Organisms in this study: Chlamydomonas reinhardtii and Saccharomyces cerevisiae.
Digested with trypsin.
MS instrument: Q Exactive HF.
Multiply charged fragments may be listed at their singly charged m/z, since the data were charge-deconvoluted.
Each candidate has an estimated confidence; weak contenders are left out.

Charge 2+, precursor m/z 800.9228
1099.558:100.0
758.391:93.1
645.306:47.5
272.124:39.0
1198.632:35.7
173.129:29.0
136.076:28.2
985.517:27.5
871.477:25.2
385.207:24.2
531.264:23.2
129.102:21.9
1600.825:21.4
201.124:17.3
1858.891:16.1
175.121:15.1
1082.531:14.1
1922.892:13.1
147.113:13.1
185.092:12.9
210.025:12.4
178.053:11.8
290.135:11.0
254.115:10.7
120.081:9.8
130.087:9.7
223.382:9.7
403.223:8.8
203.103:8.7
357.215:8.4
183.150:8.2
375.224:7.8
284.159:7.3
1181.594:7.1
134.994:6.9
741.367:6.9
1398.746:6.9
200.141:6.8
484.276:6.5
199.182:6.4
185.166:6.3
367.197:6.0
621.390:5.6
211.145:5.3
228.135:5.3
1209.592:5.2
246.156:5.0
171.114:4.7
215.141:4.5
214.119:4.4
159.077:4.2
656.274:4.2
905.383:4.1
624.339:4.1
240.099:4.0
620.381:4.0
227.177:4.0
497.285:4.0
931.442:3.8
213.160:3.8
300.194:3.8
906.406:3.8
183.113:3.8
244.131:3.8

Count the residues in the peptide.
A total of 15 residues.

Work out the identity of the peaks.
m/z 175.12: y1 +R
m/z 246.16: y2 +A
m/z 531.26: y5 +GNN
m/z 645.31: y6 +N
m/z 758.39: y7 +L
m/z 871.48: y8 +I
m/z 985.52: y9 +N
m/z 1099.56: y10 +N
m/z 1198.63: y11 +V
m/z 1398.75: y13 +SL
m/z 203.10: b2 +TT
m/z 290.14: b3 +S
m/z 403.22: b4 +L
m/z 741.37: y7-NH3
m/z 1082.53: y10-NH3
m/z 1181.59: y11-NH3
m/z 185.09: b2-H2O
m/z 272.12: b3-H2O
m/z 385.21: b4-H2O
m/z 484.28: b5-H2O
m/z 375.22: a4
m/z 173.13: internal SL-CO
m/z 183.11: internal SL-H2O
m/z 185.17: internal LV-CO
m/z 199.18: internal IL-CO
m/z 200.14: internal NI-CO
m/z 201.12: internal SL
m/z 213.16: internal LV
m/z 214.12: internal VN
m/z 227.18: internal IL
m/z 228.14: internal NI
m/z 300.19: internal SLV

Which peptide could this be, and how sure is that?
TTSLVNNILNGNNAR
Assignment confidence: 99%

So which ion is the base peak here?
You are looking at y10 at m/z 1099.558, which corresponds to the last 10 residues (NNILNGNNAR), charge 1+.

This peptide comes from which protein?
Protein SIP5 (SIP5, P40210, Saccharomyces cerevisiae), residues 48 to 62.

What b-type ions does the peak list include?
b2, b3 and b4.

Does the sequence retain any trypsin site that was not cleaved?
Missed sites: 0.